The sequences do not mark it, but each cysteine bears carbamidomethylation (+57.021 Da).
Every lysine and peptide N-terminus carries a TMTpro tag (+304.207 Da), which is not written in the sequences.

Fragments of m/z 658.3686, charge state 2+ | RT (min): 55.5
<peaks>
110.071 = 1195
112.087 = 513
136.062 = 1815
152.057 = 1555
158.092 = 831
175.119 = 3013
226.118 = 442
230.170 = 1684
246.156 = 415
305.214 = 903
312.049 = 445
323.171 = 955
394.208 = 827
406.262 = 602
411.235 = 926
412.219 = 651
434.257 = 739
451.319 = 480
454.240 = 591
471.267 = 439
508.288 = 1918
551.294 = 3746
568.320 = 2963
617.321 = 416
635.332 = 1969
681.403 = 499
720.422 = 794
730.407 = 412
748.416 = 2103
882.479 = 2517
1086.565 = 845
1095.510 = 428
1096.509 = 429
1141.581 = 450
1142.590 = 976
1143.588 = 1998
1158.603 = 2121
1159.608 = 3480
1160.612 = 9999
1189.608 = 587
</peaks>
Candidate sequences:
- EGGSLPPQAR: almost certain
Mods: only the fixed ones; Molecular formula: C50[13C]7H95N15[15N]2O18; Share of listed intensity explained: 44%; Organism: Homo sapiens; Observed mass: 1314.723 Da; Residues the ladder does not order: G2-S4, P7-Q8
What each peak is: 112.087: imm(R-NH3), 158.092: y1-NH3, 175.119: y1, 246.156: y2, 305.214: tag ion, 323.171: internal PPQ, 394.208: internal PPQA, 406.262: a1, 434.257: b1, 454.240: y4-NH3, 471.267: y4, 551.294: y5-NH3, 568.320: y5, 617.321: b4-H2O, 635.332: b4, 681.403: y6, 720.422: a5, 730.407: b5-H2O, 748.416: b5, 882.479: y9

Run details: Material from Homo sapiens was analysed. The peptides come from proteins digested with trypsin. The fragmentation method was HCD, and the measurements were made on Orbitrap Exploris 480.